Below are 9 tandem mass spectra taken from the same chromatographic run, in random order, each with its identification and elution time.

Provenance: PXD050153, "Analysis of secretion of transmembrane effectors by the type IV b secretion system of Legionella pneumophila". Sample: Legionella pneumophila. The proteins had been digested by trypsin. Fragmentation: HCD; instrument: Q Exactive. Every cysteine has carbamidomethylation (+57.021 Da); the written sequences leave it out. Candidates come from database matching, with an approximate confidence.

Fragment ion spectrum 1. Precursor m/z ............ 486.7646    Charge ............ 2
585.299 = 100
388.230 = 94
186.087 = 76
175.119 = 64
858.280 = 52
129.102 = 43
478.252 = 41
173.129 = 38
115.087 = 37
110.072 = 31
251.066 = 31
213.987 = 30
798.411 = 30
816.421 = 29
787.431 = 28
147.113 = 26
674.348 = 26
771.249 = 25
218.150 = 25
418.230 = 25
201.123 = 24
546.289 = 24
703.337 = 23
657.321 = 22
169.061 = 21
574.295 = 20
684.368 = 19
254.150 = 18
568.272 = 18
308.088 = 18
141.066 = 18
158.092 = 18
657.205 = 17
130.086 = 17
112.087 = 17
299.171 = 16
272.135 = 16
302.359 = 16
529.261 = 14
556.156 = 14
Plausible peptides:
  RIEADVNR: 0.99
Peak labels: 112.087 imm. R-NH3; 158.092 y1-NH3; 175.119 y1; 272.135 y2-NH3; 388.230 y3; 478.252 precursor-NH3(2+); 568.272 b5-NH3; 574.295 y5; 585.299 b5; 684.368 b6; 703.337 y6; 798.411 b7; 816.421 y7
tR = 9.1 min

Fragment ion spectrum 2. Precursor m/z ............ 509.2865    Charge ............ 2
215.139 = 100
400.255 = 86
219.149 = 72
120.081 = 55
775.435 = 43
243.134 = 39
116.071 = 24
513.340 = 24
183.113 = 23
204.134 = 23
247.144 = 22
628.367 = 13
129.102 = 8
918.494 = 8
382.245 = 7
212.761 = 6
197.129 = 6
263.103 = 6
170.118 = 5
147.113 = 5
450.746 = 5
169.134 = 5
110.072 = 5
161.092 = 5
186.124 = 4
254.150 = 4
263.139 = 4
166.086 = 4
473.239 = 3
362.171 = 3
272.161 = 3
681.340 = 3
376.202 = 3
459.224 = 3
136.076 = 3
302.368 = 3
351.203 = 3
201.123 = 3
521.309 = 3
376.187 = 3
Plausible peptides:
  VE(me)FDIPVGK: 0.90
Peak labels: 120.081 imm. F; 129.102 y1-H2O; 147.113 y1; 169.134 int PV-CO; 186.124 y2-H2O; 197.129 int PV; 204.134 y2; 215.139 a2; 243.134 b2; 254.150 int PVG; 263.103 int FD; 376.187 int FDI; 382.245 y4-H2O; 400.255 y4; 450.746 y8-H2O(2+); 473.239 int FDIP; 513.340 y5; 628.367 y6; 775.435 y7; 918.494 y8
tR = 33.6 min

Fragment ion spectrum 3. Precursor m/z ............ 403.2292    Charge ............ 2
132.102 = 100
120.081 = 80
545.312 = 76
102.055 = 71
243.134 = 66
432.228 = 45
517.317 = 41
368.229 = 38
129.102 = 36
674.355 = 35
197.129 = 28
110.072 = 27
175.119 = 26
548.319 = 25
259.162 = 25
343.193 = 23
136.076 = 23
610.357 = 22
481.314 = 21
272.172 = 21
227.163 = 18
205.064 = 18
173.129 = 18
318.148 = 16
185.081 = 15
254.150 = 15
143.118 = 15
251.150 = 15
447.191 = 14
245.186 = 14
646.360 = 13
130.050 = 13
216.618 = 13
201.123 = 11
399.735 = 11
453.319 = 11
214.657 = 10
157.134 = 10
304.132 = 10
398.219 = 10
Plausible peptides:
  KVGM(ox)IEL: 0.90
Peak labels: 102.055 imm. E; 132.102 y1; 216.618 b4(2+); 243.134 y2-H2O; 304.132 int VGM(ox); 318.148 int GM(ox)I; 368.229 b4-CH4SO; 432.228 b4; 447.191 int GM(ox)IE; 481.314 b5-CH4SO; 517.317 a5; 545.312 b5; 610.357 b6-CH4SO; 646.360 a6; 674.355 b6
tR = 24.3 min

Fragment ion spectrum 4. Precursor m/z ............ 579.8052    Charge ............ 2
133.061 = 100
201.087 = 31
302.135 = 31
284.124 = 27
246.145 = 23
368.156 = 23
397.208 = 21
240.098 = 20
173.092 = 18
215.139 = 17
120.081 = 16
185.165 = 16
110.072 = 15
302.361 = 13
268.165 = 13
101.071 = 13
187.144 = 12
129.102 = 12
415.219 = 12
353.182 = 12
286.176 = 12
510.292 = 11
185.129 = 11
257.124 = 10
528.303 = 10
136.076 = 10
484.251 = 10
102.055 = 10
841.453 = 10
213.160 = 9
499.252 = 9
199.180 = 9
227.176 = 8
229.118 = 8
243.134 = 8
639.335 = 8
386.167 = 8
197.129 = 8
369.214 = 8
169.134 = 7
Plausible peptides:
  AETLLEQQLN: 0.99
Peak labels: 101.071 imm. Q; 102.055 imm. E; 133.061 y1; 173.092 a2; 187.144 int TL-CO; 197.129 int TL-H2O; 199.180 int LL-CO; 201.087 b2; 215.139 int TL; 227.176 int LL; 229.118 y2-NH3; 243.134 int LE; 246.145 y2; 257.124 int QQ; 284.124 b3-H2O; 302.135 b3; 368.156 int EQQ-H2O; 386.167 int EQQ; 397.208 b4-H2O; 415.219 b4; 484.251 y4-H2O; 499.252 int LEQQ; 510.292 b5-H2O; 528.303 b5; 639.335 b6-H2O
tR = 31.5 min

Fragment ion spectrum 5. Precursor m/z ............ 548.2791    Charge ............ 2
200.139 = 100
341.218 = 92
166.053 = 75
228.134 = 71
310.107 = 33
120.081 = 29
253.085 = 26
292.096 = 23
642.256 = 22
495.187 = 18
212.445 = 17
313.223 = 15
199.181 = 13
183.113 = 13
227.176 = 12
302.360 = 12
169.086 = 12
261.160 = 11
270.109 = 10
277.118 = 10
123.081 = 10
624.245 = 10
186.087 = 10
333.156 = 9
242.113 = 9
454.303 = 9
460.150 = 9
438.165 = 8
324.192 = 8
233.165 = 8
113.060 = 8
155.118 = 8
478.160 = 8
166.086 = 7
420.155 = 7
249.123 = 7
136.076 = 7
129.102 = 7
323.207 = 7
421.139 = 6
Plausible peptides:
  NLLIFGQGSM(ox): 0.99
Peak labels: 120.081 imm. F; 166.053 y1; 186.087 int GQ; 199.181 int LL-CO; 200.139 a2; 227.176 int LL; 228.134 b2; 233.165 int IF-CO; 253.085 y2; 261.160 int IF; 292.096 y3-H2O; 310.107 y3; 313.223 a3; 323.207 b3-H2O; 324.192 b3-NH3; 333.156 int FGQ; 341.218 b3; 420.155 y4-H2O; 421.139 y4-NH3; 438.165 y4; 454.303 b4; 478.160 y5-NH3; 495.187 y5; 624.245 y6-H2O; 642.256 y6
tR = 42.8 min

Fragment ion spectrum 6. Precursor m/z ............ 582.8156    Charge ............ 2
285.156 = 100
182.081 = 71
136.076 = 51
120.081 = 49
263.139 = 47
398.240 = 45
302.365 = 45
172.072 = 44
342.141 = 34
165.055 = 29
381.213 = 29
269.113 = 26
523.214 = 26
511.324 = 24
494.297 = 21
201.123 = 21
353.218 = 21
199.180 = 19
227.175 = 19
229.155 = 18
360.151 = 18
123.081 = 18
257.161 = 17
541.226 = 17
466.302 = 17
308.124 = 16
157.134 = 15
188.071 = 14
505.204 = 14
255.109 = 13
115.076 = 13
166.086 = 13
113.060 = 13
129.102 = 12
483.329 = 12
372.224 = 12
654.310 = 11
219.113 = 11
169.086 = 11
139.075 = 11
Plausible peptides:
  NGILLIGGTGSY: 0.99
Peak labels: 136.076 imm. Y; 172.072 b2; 182.081 y1; 199.180 int IL-CO; 227.175 int IL; 257.161 a3; 269.113 y2; 285.156 b3; 308.124 y3-H2O; 381.213 b4-NH3; 398.240 b4; 483.329 a5; 494.297 b5-NH3; 511.324 b5; 523.214 y6-H2O; 541.226 y6; 654.310 y7
tR = 44.0 min

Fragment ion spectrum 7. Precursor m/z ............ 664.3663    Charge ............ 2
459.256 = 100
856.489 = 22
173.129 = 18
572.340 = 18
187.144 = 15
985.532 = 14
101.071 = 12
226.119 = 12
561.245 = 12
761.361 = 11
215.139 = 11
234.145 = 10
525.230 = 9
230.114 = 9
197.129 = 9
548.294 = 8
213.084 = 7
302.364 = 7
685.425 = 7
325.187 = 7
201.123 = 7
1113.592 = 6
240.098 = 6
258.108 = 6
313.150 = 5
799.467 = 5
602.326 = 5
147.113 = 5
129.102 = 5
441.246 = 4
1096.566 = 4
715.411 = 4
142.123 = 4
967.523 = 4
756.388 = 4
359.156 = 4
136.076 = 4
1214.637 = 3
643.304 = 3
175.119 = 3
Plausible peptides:
  ITQQ(deam)GNLLPQSK: 0.99
Peak labels: 101.071 imm. Q; 129.102 y1-H2O; 147.113 y1; 187.144 a2; 197.129 b2-H2O; 215.139 b2; 226.119 int PQ; 230.114 int TQ; 234.145 y2; 258.108 int QQ(deam); 313.150 int PQS; 325.187 b3-H2O; 359.156 int TQQ(deam); 441.246 y4-H2O; 459.256 y4; 548.294 y10-H2O(2+); 572.340 y5; 643.304 b6; 685.425 y6; 756.388 b7; 799.467 y7; 856.489 y8; 967.523 y9-H2O; 985.532 y9; 1096.566 y10-NH3; 1113.592 y10; 1214.637 y11
tR = 20.2 min

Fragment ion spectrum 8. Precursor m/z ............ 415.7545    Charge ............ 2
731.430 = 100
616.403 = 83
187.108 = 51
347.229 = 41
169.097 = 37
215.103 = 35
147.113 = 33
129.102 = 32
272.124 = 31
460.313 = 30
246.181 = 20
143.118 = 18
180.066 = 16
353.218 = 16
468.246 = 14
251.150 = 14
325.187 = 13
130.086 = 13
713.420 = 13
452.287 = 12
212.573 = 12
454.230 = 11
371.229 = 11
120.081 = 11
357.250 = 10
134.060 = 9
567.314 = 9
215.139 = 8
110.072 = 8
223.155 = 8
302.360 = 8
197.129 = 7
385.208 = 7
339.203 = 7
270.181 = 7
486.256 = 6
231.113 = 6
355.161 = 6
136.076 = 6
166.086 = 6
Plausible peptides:
  VDGVITVK: 0.99
Peak labels: 129.102 y1-H2O; 130.086 y1-NH3; 147.113 y1; 187.108 a2; 197.129 int IT-H2O; 215.103 b2; 215.139 int IT; 246.181 y2; 270.181 int GVI; 272.124 b3; 347.229 y3; 371.229 int GVIT; 385.208 int DGVI; 460.313 y4; 567.314 b6-H2O; 616.403 y6; 713.420 y7-H2O; 731.430 y7
tR = 18.0 min

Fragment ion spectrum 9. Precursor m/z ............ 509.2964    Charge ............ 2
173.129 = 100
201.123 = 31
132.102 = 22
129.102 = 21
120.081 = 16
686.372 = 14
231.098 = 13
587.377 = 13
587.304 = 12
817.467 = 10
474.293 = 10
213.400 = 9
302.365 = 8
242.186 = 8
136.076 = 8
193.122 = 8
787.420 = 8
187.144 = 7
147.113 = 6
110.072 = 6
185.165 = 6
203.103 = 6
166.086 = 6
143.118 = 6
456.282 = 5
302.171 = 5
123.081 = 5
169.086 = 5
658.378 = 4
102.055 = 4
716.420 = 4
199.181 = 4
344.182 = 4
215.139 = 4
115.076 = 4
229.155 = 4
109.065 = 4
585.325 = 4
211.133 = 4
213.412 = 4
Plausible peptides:
  SLTEIKDVL: 0.99
Peak labels: 102.055 imm. E; 132.102 y1; 173.129 a2; 187.144 int LT-CO; 201.123 b2; 203.103 int TE-CO; 215.139 int LT; 231.098 int TE; 242.186 int IK; 302.171 b3; 344.182 int LTE; 456.282 y4-H2O; 474.293 y4; 587.377 y5; 716.420 y6; 787.420 b7; 817.467 y7
tR = 34.2 min